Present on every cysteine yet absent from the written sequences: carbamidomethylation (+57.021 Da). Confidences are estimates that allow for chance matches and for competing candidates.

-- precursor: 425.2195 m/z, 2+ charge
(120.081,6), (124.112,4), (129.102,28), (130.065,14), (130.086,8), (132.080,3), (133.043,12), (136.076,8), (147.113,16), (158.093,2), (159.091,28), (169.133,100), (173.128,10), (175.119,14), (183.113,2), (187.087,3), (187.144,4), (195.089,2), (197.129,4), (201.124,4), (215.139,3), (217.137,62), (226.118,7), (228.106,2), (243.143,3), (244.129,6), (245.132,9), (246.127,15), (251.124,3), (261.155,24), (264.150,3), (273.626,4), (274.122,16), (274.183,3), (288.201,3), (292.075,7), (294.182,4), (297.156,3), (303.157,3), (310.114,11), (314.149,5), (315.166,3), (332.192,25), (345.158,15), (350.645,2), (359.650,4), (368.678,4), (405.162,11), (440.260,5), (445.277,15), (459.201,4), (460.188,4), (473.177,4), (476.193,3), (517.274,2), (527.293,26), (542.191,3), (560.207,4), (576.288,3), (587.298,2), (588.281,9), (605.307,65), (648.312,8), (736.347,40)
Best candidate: LMCLANK
Match confidence: secure
Formula: C35H64N10O10S2 | Theoretical neutral mass: 848.4248 Da | Matched intensity: 54% | Measured neutral mass: 848.424 Da | Termini: one end was not made by the enzyme
Assignments: 129.102 [y1-H2O], 130.086 [y1-NH3], 133.043 [immonium C(cam)], 147.113 [y1], 217.137 [a2], 243.143 [y2-H2O], 244.129 [y2-NH3], 245.132 [b2], 246.127 [CL-CO internal], 261.155 [y2], 274.122 [CL internal], 303.157 [y5++], 315.166 [y3-NH3], 332.192 [y3], 345.158 [CLA internal], 368.678 [y6++], 405.162 [b3], 445.277 [y4], 459.201 [CLAN internal], 588.281 [y5-NH3], 605.307 [y5], 736.347 [y6]

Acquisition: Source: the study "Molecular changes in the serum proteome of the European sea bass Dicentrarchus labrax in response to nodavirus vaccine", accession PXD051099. Sampled organism(s): Dicentrarchus labrax. Experimental condition: material: blood serum. The sample was digested using trypsin. MS instrument: Orbitrap Exploris 480.